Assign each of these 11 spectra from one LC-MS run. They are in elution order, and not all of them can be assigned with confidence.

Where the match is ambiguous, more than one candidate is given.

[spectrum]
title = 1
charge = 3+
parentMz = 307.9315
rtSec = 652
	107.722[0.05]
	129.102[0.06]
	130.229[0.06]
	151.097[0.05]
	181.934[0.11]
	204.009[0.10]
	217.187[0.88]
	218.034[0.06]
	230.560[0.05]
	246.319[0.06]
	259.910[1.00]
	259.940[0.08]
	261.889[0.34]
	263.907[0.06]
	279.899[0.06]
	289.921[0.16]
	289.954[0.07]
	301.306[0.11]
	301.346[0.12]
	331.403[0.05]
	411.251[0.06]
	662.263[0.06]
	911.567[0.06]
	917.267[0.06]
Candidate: unknown

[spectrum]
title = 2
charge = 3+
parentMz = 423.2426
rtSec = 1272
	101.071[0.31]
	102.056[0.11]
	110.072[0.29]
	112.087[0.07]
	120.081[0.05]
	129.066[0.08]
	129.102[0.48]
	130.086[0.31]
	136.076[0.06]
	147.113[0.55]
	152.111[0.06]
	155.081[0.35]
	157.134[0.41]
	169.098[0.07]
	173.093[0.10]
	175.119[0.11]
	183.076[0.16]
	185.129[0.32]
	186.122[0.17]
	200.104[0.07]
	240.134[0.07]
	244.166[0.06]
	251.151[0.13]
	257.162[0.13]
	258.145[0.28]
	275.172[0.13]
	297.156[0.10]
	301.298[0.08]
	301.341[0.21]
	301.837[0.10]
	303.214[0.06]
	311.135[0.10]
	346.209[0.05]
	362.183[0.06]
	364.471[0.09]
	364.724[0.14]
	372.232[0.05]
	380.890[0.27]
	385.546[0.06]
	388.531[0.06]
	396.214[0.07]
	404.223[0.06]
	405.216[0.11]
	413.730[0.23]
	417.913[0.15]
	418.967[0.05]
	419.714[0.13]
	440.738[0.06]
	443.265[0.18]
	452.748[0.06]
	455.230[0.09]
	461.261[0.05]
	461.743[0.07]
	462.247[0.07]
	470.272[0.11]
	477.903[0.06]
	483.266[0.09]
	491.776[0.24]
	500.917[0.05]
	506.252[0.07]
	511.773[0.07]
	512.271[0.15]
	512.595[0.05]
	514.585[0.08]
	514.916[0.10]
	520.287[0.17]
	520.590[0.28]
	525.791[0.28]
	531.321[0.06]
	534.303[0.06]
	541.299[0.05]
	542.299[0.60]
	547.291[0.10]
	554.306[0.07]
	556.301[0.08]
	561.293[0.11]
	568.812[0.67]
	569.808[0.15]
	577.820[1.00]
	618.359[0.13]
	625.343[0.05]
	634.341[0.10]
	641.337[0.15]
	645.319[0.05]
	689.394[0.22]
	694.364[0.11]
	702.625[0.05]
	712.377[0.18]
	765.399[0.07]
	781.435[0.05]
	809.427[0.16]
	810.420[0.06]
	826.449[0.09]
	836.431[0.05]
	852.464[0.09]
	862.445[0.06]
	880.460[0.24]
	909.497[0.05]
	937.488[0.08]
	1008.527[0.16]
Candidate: IATPRGAASPAQK
Chance of being right: 0.95
Peak labels: imm Q = 101.071, imm R-NH3 = 112.087, y(1)-H2O = 129.102, y(1)-NH3 = 130.086, y(1) = 147.113, a(2) = 157.134, b(2) = 185.129, internal GAA = 200.104, y(2)-H2O = 257.162, y(2)-NH3 = 258.145, y(2) = 275.172, internal PAQ = 297.156, y(3) = 346.209, y(12)³⁺ = 385.546, y(4) = 443.265, y(10)-NH3²⁺ = 483.266, y(10)²⁺ = 491.776, y(11)²⁺ = 542.299, y(12)-H2O²⁺ = 568.812, y(12)²⁺ = 577.820

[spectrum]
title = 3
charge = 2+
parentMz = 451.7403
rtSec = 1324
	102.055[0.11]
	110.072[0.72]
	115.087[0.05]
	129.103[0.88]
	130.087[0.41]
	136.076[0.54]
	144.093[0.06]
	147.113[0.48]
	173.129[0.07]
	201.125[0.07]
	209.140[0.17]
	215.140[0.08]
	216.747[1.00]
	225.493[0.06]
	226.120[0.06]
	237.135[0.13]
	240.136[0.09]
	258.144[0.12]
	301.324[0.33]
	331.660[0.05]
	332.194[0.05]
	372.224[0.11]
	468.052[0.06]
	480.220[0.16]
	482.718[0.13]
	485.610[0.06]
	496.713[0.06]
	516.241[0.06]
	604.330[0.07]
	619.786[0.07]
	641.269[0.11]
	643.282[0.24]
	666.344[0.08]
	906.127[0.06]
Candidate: HVENYLK
Chance of being right: 0.60
Peak labels: imm E = 102.055, imm H = 110.072, y(1)-H2O = 129.103, y(1)-NH3 = 130.087, imm Y = 136.076, y(1) = 147.113, a(2) = 209.140, b(2) = 237.135, b(4) = 480.220, b(5) = 643.282, y(5) = 666.344

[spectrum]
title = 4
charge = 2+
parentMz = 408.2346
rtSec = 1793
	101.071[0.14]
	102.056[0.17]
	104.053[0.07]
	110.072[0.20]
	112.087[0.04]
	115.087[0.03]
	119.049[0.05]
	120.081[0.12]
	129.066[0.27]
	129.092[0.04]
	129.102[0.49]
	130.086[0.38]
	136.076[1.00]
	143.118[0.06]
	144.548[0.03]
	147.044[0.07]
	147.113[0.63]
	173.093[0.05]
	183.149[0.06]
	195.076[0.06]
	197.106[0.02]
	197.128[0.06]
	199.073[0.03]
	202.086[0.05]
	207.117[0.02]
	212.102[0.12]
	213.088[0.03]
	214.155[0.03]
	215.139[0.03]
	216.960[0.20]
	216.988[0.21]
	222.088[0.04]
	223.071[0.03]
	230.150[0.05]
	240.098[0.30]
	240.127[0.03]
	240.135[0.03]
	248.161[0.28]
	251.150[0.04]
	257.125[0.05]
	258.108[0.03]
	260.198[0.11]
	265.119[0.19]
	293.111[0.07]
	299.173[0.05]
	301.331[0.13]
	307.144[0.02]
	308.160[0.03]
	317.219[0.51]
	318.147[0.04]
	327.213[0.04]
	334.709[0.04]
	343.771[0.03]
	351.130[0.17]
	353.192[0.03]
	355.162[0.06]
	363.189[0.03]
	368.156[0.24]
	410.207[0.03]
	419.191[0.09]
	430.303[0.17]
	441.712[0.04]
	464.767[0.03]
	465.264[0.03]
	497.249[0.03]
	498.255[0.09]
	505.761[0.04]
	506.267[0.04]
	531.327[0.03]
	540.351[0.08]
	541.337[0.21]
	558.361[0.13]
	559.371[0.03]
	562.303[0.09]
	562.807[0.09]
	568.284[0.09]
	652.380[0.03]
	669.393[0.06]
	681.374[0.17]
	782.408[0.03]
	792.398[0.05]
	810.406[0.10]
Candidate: EQQLGLK
Chance of being right: 0.90
Peak labels: imm Q = 101.071, a(1) = 102.056, y(1)-H2O = 129.102, y(1)-NH3 = 130.086, y(1) = 147.113, b(2)-H2O = 240.098, b(2) = 258.108, y(2) = 260.198, internal QLG = 299.173, y(3) = 317.219, b(3)-H2O = 368.156, y(4) = 430.303, y(5)-NH3 = 541.337, y(5) = 558.361, y(6)-NH3 = 669.393

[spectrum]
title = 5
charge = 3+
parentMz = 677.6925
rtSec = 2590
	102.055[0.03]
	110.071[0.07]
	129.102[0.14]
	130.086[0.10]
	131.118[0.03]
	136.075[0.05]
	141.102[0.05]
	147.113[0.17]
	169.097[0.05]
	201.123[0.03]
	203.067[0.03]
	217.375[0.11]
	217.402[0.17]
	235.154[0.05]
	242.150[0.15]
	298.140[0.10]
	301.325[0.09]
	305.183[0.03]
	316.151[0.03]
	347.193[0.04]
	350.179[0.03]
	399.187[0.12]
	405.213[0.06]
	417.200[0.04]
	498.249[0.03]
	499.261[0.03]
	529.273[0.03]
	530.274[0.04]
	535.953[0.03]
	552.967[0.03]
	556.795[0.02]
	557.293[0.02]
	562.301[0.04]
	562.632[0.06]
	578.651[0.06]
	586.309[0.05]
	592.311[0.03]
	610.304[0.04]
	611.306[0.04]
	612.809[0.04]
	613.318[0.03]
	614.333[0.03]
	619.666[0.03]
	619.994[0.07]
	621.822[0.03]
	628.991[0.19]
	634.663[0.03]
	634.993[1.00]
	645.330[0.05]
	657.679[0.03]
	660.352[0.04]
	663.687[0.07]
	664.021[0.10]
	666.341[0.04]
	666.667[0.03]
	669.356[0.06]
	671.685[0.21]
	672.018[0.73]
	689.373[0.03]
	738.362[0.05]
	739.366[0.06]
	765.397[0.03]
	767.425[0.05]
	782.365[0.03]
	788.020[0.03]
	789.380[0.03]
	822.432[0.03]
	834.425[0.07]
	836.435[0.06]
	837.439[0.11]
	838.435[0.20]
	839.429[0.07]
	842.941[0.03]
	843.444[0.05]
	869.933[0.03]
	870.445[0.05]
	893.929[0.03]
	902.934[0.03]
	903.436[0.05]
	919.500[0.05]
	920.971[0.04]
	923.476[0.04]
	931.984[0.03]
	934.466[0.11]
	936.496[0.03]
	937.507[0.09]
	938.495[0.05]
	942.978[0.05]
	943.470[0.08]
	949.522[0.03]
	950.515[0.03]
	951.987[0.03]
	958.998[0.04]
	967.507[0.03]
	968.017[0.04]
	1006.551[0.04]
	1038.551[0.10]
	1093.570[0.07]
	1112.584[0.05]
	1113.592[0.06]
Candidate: unassigned

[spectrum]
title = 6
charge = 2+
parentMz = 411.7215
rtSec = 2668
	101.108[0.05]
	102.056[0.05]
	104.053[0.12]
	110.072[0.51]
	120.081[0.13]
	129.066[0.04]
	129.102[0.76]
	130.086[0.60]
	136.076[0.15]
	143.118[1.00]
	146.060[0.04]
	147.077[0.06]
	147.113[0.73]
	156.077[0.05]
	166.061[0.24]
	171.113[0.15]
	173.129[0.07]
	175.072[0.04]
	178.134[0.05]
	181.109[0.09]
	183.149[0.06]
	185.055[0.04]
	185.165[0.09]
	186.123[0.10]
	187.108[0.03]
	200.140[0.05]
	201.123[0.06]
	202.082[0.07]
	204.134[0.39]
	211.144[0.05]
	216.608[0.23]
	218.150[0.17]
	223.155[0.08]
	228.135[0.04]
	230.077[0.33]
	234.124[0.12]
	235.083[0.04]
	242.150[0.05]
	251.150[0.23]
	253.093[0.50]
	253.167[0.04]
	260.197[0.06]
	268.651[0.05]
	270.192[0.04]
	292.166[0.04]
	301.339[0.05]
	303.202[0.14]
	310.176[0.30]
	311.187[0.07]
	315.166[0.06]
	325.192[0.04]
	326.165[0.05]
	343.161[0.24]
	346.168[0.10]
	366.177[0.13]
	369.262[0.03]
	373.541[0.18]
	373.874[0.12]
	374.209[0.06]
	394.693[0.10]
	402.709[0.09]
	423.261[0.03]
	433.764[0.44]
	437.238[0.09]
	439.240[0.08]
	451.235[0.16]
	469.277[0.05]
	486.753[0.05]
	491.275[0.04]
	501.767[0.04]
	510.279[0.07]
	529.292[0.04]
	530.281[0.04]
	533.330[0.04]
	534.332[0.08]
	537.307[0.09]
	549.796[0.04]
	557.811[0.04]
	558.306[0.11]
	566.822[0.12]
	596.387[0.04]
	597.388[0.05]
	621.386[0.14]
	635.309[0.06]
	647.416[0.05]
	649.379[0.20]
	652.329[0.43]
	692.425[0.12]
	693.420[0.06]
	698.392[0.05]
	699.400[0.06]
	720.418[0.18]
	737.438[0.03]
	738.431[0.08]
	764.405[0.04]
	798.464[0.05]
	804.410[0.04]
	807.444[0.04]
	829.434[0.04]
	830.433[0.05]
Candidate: GLDNLYK
Chance of being right: 0.75
Peak labels: imm K = 101.108, y(1)-H2O = 129.102, y(1)-NH3 = 130.086, imm Y = 136.076, a(2) = 143.118, y(1) = 147.113, b(2) = 171.113, y(2)-H2O = 292.166, y(2) = 310.176, internal LDN = 343.161, y(6)-H2O²⁺ = 374.209, y(3) = 423.261, y(4) = 537.307, y(5)-NH3 = 635.309, y(5) = 652.329

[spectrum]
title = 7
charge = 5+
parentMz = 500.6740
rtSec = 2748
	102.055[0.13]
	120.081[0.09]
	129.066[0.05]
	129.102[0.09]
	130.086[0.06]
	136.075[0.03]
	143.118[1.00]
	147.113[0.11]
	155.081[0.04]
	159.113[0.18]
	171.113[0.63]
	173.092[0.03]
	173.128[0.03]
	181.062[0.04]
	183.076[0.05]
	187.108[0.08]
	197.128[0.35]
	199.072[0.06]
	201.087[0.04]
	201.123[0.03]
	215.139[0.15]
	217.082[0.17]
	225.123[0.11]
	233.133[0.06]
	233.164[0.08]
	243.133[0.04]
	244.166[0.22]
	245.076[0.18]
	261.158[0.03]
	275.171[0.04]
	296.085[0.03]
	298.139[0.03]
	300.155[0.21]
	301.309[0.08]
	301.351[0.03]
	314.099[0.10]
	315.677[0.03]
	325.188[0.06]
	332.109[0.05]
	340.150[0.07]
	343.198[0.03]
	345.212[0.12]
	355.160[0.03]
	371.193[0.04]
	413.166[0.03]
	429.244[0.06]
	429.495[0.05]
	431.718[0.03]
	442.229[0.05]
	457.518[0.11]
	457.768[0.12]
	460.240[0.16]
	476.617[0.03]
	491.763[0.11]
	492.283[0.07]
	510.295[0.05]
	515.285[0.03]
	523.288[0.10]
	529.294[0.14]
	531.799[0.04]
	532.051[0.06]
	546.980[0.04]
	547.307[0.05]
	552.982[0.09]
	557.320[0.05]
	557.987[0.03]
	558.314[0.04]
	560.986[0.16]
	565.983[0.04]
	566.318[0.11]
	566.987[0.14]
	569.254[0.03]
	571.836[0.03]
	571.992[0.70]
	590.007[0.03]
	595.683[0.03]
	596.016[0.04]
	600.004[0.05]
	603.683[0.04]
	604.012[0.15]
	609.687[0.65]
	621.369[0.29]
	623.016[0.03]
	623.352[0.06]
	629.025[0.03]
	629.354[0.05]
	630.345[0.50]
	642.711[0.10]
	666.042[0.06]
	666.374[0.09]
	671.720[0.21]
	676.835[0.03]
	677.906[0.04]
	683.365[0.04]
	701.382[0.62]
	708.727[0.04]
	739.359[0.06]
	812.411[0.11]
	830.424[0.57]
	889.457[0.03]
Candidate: no peptide assigned
Several fragments fit a peptide of similar m/z: GLEAGLDTPK, 2+, precursor 500.77. Ions: y(1) = 147.113, b(2) = 171.113, y(2) = 244.166, b(3) = 300.155, y(3) = 345.212, b(4) = 371.193, y(4) = 460.240, y(6) = 630.345, y(7) = 701.382, y(8) = 830.424

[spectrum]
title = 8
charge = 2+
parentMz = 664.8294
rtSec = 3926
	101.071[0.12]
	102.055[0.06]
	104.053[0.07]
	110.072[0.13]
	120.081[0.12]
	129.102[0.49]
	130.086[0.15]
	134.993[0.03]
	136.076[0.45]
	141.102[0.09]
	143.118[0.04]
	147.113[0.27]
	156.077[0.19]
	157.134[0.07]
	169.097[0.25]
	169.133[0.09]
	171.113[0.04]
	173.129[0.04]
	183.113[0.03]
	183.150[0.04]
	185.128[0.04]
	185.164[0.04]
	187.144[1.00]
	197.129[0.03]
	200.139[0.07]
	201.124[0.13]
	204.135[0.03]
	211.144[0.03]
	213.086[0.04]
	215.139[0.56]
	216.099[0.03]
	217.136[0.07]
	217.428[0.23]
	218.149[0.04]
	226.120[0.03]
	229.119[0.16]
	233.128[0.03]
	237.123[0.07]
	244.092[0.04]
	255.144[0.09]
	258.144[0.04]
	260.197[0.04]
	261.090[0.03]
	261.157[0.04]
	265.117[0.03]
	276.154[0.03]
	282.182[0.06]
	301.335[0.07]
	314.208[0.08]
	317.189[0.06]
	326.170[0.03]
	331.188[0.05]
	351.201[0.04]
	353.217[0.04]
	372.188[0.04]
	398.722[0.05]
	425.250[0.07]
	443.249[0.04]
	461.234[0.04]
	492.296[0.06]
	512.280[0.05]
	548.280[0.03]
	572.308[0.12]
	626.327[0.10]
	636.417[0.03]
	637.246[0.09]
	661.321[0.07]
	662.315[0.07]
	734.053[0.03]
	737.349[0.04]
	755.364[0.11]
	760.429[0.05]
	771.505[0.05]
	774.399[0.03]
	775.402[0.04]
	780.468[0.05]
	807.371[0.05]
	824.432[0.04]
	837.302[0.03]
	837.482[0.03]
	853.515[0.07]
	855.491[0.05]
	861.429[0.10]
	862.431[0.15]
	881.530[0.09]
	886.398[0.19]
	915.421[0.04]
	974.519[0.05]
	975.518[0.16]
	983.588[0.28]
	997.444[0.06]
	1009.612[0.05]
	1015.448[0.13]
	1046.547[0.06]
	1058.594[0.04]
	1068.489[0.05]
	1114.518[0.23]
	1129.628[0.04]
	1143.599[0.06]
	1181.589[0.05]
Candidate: TLVM(+15.99)LTQCFEK
Chance of being right: 0.30
Peak labels: imm Q = 101.071, imm E = 102.055, imm M = 104.053, imm F = 120.081, y(1)-H2O = 129.102, y(1)-NH3 = 130.086, y(1) = 147.113, a(2) = 187.144, b(2)-H2O = 197.129, b(2) = 215.139, y(2)-H2O = 258.144, y(2) = 276.154, b(3) = 314.208, b(4) = 461.234, y(8)-H2O = 997.444, y(8) = 1015.448, y(9) = 1114.518
Probably mixed in: IAPALSIAEAQDK, 2+, precursor 663.87. Ions: b(2) = 185.128, b(3) = 282.182, b(4) = 353.217, y(7) = 774.399, y(8) = 861.429

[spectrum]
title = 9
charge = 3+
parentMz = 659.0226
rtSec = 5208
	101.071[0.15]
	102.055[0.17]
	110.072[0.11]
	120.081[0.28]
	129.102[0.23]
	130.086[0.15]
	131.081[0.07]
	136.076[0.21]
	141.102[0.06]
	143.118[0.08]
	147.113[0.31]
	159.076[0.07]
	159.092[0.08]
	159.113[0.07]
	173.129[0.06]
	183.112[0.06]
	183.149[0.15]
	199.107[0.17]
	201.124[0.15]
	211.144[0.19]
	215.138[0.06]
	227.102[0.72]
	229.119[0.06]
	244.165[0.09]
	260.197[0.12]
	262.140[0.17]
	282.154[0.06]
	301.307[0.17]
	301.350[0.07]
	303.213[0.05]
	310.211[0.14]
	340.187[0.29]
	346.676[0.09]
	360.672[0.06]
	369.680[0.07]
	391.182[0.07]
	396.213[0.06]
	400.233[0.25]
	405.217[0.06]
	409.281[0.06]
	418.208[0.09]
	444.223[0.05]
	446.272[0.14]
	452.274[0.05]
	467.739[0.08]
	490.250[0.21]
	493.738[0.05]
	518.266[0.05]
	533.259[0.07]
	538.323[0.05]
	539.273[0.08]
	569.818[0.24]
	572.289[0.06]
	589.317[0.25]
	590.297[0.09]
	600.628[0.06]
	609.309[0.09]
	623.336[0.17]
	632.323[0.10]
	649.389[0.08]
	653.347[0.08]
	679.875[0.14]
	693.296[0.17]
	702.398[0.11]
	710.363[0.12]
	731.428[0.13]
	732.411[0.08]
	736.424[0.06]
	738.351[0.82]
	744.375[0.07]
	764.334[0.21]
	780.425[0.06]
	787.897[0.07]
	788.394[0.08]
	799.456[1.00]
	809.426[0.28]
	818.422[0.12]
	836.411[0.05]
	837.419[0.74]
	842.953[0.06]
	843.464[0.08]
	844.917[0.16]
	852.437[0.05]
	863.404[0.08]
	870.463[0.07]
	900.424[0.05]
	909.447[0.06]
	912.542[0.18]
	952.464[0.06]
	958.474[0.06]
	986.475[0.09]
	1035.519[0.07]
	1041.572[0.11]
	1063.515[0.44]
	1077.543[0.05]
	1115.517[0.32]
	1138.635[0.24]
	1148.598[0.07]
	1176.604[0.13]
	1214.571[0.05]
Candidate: no reliable match
Several fragments fit a peptide of similar m/z: GDYFRYLAEVACGDDRK, 3+, precursor 659.98. Ions: y(1) = 147.113, y(2) = 303.213, y(6) = 693.296, y(7) = 764.334, y(8) = 863.404, b(8) = 986.475, b(9) = 1115.517

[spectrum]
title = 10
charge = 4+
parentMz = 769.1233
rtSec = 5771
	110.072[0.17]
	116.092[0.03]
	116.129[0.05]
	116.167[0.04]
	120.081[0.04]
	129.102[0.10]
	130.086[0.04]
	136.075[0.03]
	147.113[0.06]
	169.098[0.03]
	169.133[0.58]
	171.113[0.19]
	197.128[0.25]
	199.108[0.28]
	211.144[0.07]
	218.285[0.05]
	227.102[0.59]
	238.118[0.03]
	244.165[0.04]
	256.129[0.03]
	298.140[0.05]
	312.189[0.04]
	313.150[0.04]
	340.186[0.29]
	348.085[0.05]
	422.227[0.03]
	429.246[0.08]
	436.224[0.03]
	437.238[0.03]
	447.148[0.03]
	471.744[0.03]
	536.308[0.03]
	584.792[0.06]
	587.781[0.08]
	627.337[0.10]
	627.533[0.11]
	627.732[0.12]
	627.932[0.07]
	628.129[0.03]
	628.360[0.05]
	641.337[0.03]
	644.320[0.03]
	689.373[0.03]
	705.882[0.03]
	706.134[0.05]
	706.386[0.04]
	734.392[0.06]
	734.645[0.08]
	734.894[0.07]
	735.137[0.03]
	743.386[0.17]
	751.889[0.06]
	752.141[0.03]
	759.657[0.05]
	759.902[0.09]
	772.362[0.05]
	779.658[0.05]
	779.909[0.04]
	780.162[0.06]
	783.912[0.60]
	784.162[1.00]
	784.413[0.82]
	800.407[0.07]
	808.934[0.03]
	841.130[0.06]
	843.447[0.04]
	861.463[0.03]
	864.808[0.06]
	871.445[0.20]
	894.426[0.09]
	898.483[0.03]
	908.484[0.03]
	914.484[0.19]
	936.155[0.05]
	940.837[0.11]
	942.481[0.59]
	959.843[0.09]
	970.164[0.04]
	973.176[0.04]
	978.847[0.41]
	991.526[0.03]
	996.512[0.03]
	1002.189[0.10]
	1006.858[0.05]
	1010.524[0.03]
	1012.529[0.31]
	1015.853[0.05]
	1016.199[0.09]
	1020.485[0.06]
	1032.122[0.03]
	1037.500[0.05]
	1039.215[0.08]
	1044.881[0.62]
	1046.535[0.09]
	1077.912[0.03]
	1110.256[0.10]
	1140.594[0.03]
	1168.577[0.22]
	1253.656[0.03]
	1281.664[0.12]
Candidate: unidentified

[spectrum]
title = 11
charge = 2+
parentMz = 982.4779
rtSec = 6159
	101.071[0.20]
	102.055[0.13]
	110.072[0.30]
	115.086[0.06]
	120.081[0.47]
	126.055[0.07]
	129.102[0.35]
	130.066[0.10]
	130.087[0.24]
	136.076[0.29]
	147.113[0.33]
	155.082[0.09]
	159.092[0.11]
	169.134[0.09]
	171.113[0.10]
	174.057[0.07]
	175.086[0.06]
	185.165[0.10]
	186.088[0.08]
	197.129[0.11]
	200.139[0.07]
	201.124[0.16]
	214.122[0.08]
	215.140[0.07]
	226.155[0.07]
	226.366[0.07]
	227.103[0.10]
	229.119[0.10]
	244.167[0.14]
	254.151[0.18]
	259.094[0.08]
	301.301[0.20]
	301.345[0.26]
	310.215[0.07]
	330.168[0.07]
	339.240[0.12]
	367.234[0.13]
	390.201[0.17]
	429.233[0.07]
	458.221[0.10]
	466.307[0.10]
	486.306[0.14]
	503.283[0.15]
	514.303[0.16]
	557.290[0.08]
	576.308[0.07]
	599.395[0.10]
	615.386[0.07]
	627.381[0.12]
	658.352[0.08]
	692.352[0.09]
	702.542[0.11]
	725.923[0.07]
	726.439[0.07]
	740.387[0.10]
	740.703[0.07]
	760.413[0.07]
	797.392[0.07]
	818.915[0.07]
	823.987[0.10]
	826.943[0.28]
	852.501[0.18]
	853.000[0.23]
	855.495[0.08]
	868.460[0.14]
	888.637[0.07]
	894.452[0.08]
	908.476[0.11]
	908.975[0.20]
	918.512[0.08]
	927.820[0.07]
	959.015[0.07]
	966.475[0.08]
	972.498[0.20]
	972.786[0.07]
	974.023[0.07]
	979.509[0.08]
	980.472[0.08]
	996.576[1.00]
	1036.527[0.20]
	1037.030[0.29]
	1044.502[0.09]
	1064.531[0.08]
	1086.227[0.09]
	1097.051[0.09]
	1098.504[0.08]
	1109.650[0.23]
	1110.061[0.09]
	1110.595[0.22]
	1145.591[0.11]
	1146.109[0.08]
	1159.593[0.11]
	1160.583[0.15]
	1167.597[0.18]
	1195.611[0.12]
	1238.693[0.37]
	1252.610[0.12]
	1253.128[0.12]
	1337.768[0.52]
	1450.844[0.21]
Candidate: unidentified

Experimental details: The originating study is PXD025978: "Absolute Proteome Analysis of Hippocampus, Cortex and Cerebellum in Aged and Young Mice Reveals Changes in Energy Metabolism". The sample analysed here came from Mus musculus. Sample details: strain: C57BL/10J; extract: SDS lysate, MED FASP LysC and trypsin digest. The protein sample was treated with trypsin for digestion. Instrument: Q Exactive HF; fragmentation: HCD.